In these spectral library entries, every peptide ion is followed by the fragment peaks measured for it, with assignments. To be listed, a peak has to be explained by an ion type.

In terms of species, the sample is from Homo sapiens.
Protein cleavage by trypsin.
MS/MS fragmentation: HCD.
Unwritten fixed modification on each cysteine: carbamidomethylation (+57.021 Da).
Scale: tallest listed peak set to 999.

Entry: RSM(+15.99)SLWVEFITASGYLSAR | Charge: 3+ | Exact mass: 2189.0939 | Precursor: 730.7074
120.08 / 877 immonium F
136.08 / 280 immonium Y
159.09 / 127 immonium W
175.12 / 79 y1
201.12 / 83 int SL
215.14 / 80 int IT
333.19 / 78 y3
446.27 / 76 y4
503.25 / 426 b8(2+)
591.29 / 98 b5
736.36 / 89 y7-17
753.38 / 978 y7
777.37 / 417 b6
824.43 / 589 y8
876.44 / 291 b7
925.48 / 959 y9
1005.47 / 999 b8
1038.54 / 117 y10
1152.56 / 438 b9
END
Probability: 0.99

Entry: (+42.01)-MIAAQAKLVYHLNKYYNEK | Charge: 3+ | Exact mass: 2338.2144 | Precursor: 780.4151
110.07 / 222 immonium H
129.10 / 227 y1-18
130.09 / 65 y1-17
136.08 / 181 immonium Y
143.08 / 51 int AA
146.06 / 87 a1
147.11 / 157 y1
174.06 / 54 b1
185.13 / 74 int IA
271.14 / 55 int AAQ
287.14 / 893 b2
358.18 / 659 b3
390.20 / 83 y3
429.22 / 276 b4
553.26 / 147 y4
604.81 / 151 y9(2+)
628.31 / 53 b6
634.85 / 80 b11(2+)
661.36 / 245 y16(3+)
686.35 / 69 y10(2+)
716.32 / 181 y5
722.73 / 403 y18(3+)
774.42 / 54 p-18(3+)
792.42 / 70 y12(2+)
844.42 / 140 y6
856.47 / 187 y13(2+)
869.49 / 136 b8
891.98 / 240 y14(2+)
946.99 / 57 y15-18(2+)
947.50 / 220 y15-17(2+)
956.00 / 252 y15(2+)
958.46 / 300 y7
983.01 / 83 y16-17(2+)
983.52 / 160 y16-17(2+) 13C
991.53 / 599 y16(2+)
1018.54 / 159 y17-17(2+)
1027.04 / 684 y17(2+)
1027.55 / 999 y17(2+) 13C
1071.55 / 234 y8
1074.58 / 66 y18-18(2+)
1097.06 / 91 b18(2+)
1131.64 / 69 b10
1371.67 / 172 y10
1470.76 / 150 y11
END
Probability: 0.99

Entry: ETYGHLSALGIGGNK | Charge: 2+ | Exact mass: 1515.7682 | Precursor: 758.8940
110.07 / 182 immonium H
129.10 / 356 y1-18
130.09 / 85 y1-17
136.08 / 229 immonium Y
147.11 / 152 y1
195.09 / 96 int GH
203.10 / 75 a2
213.09 / 122 b2-18
231.10 / 75 b2
244.13 / 75 y2-17
251.15 / 65 int HL
261.16 / 149 y2
318.18 / 176 y3
375.20 / 629 y4
376.15 / 89 b3-18
488.28 / 77 y5
528.28 / 41 y6-17
533.81 / 311 y11(2+)
545.31 / 537 y6
560.25 / 252 a5
562.32 / 139 y12(2+)
570.23 / 313 b5-18
588.24 / 324 b5
643.85 / 224 y13(2+)
658.39 / 205 y7
673.33 / 105 a6
683.32 / 180 b6-18
694.37 / 155 y14(2+)
701.33 / 287 b6
729.43 / 263 y8
749.89 / 999 p-18(2+)
770.35 / 147 b7-18
788.36 / 112 b7
816.46 / 913 y9
841.39 / 171 b8-18
859.40 / 123 b8
929.55 / 648 y10
954.47 / 130 b9-18
972.49 / 142 b9
1011.49 / 123 b10-18
1029.50 / 163 b10
1066.61 / 179 y11
1123.63 / 189 y12
1142.59 / 135 b11
1286.69 / 94 y13
1370.68 / 40 b14
END
Probability: 0.99